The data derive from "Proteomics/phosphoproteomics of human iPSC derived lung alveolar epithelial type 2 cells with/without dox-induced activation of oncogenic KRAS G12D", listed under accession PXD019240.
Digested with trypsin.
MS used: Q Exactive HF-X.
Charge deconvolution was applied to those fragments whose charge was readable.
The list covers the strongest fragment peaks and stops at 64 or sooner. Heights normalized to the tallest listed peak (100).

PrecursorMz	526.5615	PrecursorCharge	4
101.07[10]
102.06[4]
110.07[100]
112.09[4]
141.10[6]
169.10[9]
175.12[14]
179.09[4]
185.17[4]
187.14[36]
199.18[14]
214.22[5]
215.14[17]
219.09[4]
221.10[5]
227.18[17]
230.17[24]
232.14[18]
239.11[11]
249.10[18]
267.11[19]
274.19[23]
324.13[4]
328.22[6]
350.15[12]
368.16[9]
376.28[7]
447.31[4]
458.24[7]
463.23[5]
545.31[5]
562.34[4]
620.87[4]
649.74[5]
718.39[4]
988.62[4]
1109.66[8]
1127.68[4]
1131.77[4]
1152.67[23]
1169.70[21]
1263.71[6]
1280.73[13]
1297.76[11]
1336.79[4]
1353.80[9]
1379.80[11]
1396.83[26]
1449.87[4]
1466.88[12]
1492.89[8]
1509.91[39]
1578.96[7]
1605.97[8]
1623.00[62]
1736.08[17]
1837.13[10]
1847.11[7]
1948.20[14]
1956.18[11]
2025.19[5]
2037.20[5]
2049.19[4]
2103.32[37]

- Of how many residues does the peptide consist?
  16 amino acid residues.

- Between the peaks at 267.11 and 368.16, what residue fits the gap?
  Observed 101.05, residue mass 101.05, matched to threonine (T).

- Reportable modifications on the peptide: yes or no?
  Yes: acetylation on the N-terminus and a TMT 6/10/11-plex tag on K11.

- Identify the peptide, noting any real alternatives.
  1. [Acetyl]-SHTILLVQPTK[TMT6plex]RPEGR: 99%

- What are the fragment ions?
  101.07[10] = immonium Q
102.06[4] = a1
110.07[100] = immonium H
112.09[4] = immonium R-NH3
141.10[6] = ?
169.10[9] = ?
175.12[14] = y1
179.09[4] = ?
185.17[4] = ?
187.14[36] = internal-TI-CO
199.18[14] = internal-IL-CO
214.22[5] = ?
215.14[17] = internal-TI
219.09[4] = ?
221.10[5] = ?
227.18[17] = internal-IL
230.17[24] = tag ion
232.14[18] = y2
239.11[11] = a2
249.10[18] = b2-H2O
267.11[19] = b2
274.19[23] = ?
324.13[4] = ?
328.22[6] = internal-TIL
350.15[12] = b3-H2O
368.16[9] = b3
376.28[7] = ?
447.31[4] = ?
458.24[7] = y4
463.23[5] = b4-H2O
545.31[5] = ?
562.34[4] = ?
620.87[4] = ?
649.74[5] = ?
718.39[4] = ?
988.62[4] = ?
1109.66[8] = ?
1127.68[4] = ?
1131.77[4] = ?
1152.67[23] = y8-NH3
1169.70[21] = y8
1263.71[6] = ?
1280.73[13] = y9-NH3
1297.76[11] = y9
1336.79[4] = ?
1353.80[9] = ?
1379.80[11] = y10-NH3
1396.83[26] = y10
1449.87[4] = ?
1466.88[12] = ?
1492.89[8] = y11-NH3
1509.91[39] = y11
1578.96[7] = ?
1605.97[8] = y12-NH3
1623.00[62] = y12
1736.08[17] = y13
1837.13[10] = y14
1847.11[7] = ?
1948.20[14] = ?
1956.18[11] = y15-H2O
2025.19[5] = ?
2037.20[5] = ?
2049.19[4] = ?
2103.32[37] = ?

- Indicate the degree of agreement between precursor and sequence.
  Expected m/z 526.5614; deviation +0.3 ppm.

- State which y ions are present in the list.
  y1, y2, y4, y8, y9, y10, y11, y12, y13 and y14.

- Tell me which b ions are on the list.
  b2 and b3.

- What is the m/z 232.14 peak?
  The m/z 232.14 peak is y2, meaning the last 2 residues (GR), charge 1+.